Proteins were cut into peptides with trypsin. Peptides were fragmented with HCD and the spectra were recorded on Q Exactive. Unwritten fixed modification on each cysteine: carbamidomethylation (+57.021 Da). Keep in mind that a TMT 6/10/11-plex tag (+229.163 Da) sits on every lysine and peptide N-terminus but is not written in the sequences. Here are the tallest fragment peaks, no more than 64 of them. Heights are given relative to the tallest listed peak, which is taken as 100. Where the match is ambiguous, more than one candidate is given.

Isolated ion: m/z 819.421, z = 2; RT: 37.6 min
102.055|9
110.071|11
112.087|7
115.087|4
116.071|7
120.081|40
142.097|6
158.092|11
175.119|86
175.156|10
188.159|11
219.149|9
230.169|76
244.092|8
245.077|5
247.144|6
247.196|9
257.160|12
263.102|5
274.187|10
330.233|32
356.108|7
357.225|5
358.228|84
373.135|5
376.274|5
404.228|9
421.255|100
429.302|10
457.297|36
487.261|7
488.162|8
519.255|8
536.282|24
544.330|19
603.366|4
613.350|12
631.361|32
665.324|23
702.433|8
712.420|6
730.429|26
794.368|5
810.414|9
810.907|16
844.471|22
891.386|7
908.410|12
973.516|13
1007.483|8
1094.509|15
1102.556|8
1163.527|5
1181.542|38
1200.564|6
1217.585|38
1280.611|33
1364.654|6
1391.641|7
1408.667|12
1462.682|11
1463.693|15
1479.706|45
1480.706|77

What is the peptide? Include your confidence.
1) QVSSVNEEDFVR (99%)

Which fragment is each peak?
y(3) at 421.255; y(1) at 175.119; b(1) at 358.228; whole tag at 230.169; imm F at 120.081; y(10) at 1181.542; b(9) at 1217.585; b(2) at 457.297; y(11) at 1280.611; b(4) at 631.361; a(1) at 330.233; b(5) at 730.429; y(4) at 536.282; y(5) at 665.324; b(6) at 844.471; b(3) at 544.330; prec-NH3++ at 810.907; y(9) at 1094.509; b(7) at 973.516; b(4)-H2O at 613.350; y(7) at 908.410; y(2)-NH3 at 257.160; y(1)-NH3 at 158.092; y(2) at 274.187; a(2) at 429.302; internal FV-CO at 219.149; imm E at 102.055; prec-H2O++ at 810.414; y(3)-NH3 at 404.228; internal NE at 244.092; internal NEED at 488.162; a(5) at 702.433; y(8) at 1007.483; b(8) at 1102.556; y(4)-NH3 at 519.255; imm R-NH3 at 112.087; y(7)-NH3 at 891.386; b(5)-H2O at 712.420; b(10) at 1364.654; internal FV at 247.144; b(9)-NH3 at 1200.564; internal ED at 245.077; internal NEE at 373.135; y(6) at 794.368; internal DF at 263.102; y(10)-H2O at 1163.527; a(4) at 603.366

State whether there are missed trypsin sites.
No, none.

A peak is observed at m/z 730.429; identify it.
At m/z 730.429 the ion is b(5), which denotes the first 5 residues (QVSSV), charge 1+.